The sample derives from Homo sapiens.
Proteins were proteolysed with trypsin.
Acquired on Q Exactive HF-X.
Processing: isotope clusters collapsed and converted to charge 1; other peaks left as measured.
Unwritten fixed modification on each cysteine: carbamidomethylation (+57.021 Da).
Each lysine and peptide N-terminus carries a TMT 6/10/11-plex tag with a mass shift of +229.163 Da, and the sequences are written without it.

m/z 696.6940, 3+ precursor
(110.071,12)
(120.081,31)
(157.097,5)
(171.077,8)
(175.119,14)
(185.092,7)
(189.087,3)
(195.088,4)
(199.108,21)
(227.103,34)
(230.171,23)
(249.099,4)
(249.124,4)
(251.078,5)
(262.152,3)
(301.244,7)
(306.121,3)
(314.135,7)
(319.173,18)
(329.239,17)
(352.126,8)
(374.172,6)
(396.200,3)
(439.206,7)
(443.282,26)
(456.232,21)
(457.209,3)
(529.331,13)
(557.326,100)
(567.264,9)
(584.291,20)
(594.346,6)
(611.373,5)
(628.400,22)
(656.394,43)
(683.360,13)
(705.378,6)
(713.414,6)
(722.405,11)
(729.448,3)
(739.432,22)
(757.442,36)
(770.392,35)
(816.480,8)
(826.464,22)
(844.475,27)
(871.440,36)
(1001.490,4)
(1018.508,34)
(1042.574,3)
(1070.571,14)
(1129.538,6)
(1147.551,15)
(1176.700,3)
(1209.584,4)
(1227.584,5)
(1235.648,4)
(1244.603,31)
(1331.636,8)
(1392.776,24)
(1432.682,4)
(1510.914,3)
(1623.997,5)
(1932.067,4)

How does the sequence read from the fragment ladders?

The precursor's neutral mass is 2087.060 Da, given m/z 696.6940 and charge 3+.

y series, reading in from the C-terminus, initial value water plus a proton (19.018):
y1 175.119: +156.101 = R
y2 262.152: +87.033 = S
y3 319.173: +57.021 = G
y4 456.232: +137.059 = H
y5 584.291: +128.059 = Q
y6 683.360: +99.069 = V
y7 770.392: +87.032 = S
y8 871.440: +101.048 = T
y9 1018.508: +147.068 = F
y10 1147.551: +129.043 = E
y11 1244.603: +97.052 = P
y12 1331.636: +87.033 = S
y13 1432.682: +101.046 = T
From: last y ion; to: whole peptide (MH+); difference: 655.39 = residues not identified by this step

b series, N-terminal residue first, counted from a proton (1.007):
b1 329.239: +328.232 = V with the terminal +229.16
b2 443.282: +114.043 = N
b3 557.326: +114.044 = N
b4 656.394: +99.068 = V
b5 757.442: +101.048 = T
b6 844.475: +87.033 = S
b8 1070.571: +226.096 = a gap, perhaps E + P

This spectrum was matched to VNNVTSPEFTSVQHGSR, which has a computed mass of 2087.060 Da.

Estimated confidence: firm
Explained peaks: H immonium (110.071), F immonium (120.081), internal-SP-CO (157.097), internal-TS-H2O (171.077), y1 (175.119), internal-SP (185.092), internal-TS (189.087), internal-HG (195.088), internal-PE-CO (199.108), internal-PE (227.103), tag ion (230.171), internal-FT (249.124), y2 (262.152), a1 (301.244), internal-SPE (314.135), y3 (319.173), b1 (329.239), internal-PEF (374.172), y4-NH3 (439.206), b2 (443.282), y4 (456.232), a3 (529.331), b3 (557.326), y5-NH3 (567.264), y5 (584.291), a4 (628.400), b4 (656.394), y6 (683.360), a5 (729.448), b5-H2O (739.432), b5 (757.442), y7 (770.392), a6 (816.480), b6-H2O (826.464), b6 (844.475), y8 (871.440), y9-NH3 (1001.490), y9 (1018.508), a8 (1042.574), b8 (1070.571), y10-H2O (1129.538), y10 (1147.551), y11-NH3 (1227.584), y11 (1244.603), y12 (1331.636), y13 (1432.682)